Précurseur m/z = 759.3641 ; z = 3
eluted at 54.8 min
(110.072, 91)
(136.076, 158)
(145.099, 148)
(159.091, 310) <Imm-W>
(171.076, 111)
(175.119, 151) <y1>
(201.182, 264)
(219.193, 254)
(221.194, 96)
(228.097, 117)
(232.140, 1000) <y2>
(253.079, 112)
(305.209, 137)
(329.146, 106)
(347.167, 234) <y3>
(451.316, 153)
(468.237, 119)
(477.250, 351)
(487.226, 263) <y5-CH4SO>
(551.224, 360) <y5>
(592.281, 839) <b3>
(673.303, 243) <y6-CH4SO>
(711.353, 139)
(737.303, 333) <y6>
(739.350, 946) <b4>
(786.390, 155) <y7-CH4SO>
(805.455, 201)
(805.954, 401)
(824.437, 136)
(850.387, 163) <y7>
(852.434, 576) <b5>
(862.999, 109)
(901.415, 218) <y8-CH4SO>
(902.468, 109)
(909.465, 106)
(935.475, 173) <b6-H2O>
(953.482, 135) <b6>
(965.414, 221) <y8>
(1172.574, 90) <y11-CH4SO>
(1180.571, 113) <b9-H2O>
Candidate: [iTRAQ8plex]-GDDFLTSGTLDLWGM[Oxidation]N[Deamidated]GR
Match probability: 0.99
Modified residues: an iTRAQ 8-plex tag on the N-terminus, oxidation on M15 and deamidation on N16
Elemental formula: C91[13C]7H150N25[15N]O34S
Precursor error: -1.3 ppm
Explained intensity: 66%
Residues whose order the peaks leave open: G1-D3, S7-L10, G14-M15

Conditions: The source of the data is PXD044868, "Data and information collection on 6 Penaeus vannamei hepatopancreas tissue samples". The sample under study is from Penaeus vannamei. Sample conditions: material: hepatopancreas; treatment: white spot syndrome virus infection; time: 12 h post infection. The digestion used trypsin. Acquisition instrument: Q Exactive HF.